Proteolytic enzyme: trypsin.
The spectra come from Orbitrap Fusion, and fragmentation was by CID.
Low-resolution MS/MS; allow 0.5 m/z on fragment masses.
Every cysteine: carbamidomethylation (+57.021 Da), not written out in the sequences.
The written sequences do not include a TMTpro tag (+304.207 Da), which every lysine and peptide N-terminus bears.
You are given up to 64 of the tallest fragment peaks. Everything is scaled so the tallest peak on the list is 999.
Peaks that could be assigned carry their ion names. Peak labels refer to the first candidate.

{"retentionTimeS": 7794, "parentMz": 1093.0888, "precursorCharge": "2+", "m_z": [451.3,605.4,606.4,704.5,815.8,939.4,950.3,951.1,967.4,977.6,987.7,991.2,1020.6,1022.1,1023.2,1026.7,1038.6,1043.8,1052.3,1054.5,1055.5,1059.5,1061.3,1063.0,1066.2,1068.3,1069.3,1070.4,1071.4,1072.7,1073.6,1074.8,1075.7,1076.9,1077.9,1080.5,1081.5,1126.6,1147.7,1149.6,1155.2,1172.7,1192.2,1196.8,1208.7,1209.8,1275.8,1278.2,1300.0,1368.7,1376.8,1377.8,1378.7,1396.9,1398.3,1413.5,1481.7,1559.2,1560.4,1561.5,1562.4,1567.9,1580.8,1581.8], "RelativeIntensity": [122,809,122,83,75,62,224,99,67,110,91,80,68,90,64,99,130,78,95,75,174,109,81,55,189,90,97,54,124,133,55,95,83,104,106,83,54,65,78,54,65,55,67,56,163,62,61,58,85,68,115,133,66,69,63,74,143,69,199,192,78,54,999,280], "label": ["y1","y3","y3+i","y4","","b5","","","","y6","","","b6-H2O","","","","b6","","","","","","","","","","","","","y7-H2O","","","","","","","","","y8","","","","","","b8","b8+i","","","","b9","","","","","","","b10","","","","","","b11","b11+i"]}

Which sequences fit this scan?
SINCCVGLCLVPGK [almost certain, 99%]

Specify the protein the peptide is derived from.
C2 calcium-dependent domain-containing protein 4C (C2CD4C, Q8TF44), residues 341 to 354.